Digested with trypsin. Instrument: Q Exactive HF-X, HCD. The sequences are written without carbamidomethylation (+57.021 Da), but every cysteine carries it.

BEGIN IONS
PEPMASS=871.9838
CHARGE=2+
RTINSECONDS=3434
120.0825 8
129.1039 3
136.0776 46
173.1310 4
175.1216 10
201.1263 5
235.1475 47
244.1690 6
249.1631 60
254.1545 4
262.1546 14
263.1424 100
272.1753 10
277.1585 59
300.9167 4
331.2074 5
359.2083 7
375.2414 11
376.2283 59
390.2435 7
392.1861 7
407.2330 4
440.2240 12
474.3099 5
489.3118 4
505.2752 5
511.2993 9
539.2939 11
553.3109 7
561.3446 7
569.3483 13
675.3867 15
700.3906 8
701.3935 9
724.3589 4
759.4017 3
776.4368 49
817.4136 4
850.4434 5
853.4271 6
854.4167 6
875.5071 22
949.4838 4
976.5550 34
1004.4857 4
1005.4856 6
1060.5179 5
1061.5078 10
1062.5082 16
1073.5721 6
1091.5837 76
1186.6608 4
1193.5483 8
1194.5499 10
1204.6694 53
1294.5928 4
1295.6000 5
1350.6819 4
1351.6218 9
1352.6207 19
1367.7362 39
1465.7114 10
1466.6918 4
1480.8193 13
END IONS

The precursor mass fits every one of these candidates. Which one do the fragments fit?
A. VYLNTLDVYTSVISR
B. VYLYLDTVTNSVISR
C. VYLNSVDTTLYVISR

Result: B, VYLYLDTVTNSVISR. Ion types: b and y; matched: 9 for A, 16 for B and 8 for C.

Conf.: 0.99
Marked peaks:
ion	m/z
y1	175.12
y2	262.15
y3	375.24
y4	474.31
y5	561.34
y6	675.39
y7	776.44
y8	875.51
y9	976.56
y10	1091.58
y11	1204.67
y12	1367.74
y13	1480.82
b2	263.14
b3	376.23
b4	539.29
y10-H2O	1073.57
y11-H2O	1186.66
b7-H2O	850.44
a2	235.15
a4	511.30
int(TV-CO)	173.13
int(TV)	201.13
int(YL-CO)	249.16
int(YL)	277.16
int(LYL)	390.24
int(YLD)	392.19
int(YLY)	440.22
int(LYLD)	505.28
int(YLYL)	553.31
imm Y	136.08